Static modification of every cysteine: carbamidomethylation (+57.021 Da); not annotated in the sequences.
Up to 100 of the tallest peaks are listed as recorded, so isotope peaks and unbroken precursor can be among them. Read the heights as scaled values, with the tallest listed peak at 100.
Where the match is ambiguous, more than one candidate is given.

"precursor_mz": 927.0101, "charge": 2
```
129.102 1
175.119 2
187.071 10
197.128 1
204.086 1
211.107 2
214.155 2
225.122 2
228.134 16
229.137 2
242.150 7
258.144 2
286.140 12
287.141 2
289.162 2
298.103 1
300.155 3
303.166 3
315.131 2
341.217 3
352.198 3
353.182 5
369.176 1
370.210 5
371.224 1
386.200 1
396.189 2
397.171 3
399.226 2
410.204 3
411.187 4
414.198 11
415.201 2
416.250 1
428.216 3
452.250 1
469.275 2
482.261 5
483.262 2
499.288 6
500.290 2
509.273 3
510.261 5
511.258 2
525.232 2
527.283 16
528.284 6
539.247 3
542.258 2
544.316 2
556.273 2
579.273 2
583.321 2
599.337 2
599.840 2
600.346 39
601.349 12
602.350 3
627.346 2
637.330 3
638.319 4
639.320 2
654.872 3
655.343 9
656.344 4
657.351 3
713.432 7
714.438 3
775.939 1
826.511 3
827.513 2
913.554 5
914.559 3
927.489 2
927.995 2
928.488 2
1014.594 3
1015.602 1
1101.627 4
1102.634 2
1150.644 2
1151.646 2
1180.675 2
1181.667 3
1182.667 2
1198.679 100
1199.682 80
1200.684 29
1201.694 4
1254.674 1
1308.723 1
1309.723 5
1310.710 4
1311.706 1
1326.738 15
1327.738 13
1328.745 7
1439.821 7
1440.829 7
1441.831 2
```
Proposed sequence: GEVQLQPSTSLLPTLNR
Est. probability: 0.99
Modified residues: none
Elemental formula: C80H137N23O27
Monoisotopic mass: 1852.0054 Da
Error: +0.1 ppm
Intensity explained: 85%
Bonds covered: 13 of 16
From protein: CUB domain-containing protein 1 (CDCP1, Q9H5V8)
Location: 107-123
Organism: Homo sapiens
Order taken from the database: G1-E2, P13-L15
Fragment assignments: 1198.68: y11; 1199.68: y11 iso1; 600.35: y5; 1200.68: y11 iso2; 228.13: internal-VQ; 527.28: b5; 1326.74: y12; 1327.74: y12 iso1; 601.35: y5 iso1; 286.14: b3; 414.20: b4; 187.07: b2; 655.34: b6; 1439.82: y13; 713.43: y6; 1440.83: y13 iso1; 1328.75: y12 iso2; 242.15: internal-QL; 528.28: b5 iso1; 499.29: y9-NH3++; 1309.72: y12-NH3; 510.26: b5-NH3; 370.21: internal-QLQ; 913.55: y8; 638.32: b6-NH3; 656.34: b6 iso1; 1101.63: y10; 1201.69: y11 iso3; 397.17: b4-NH3; 509.27: b5-H2O; 714.44: y6 iso1; 914.56: y8 iso1; 637.33: b6-H2O; 1014.59: y9; 826.51: y7; 657.35: b6 iso2; 341.22: internal-VQL; 602.35: y5 iso2; 654.87: y12-H2O++; 583.32: y5-NH3; 1441.83: y13 iso2; 175.12: y1; 415.20: b4 iso1; 599.84: y11++; 289.16: y2; 639.32: b6-NH3 iso1; 258.14: a3; 229.14: internal-VQ iso1; 599.34: internal-PSTSLL; 214.16: internal-QL-CO; 396.19: b4-H2O; 1180.68: y11-H2O; 469.28: internal-VQLQ; 1102.63: y10 iso1; 827.51: y7 iso1; 627.35: a6; 287.14: b3 iso1; 1015.60: y9 iso1; 1308.72: y12-H2O

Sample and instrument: Taxonomy: Homo sapiens. Which fragmentation method? HCD.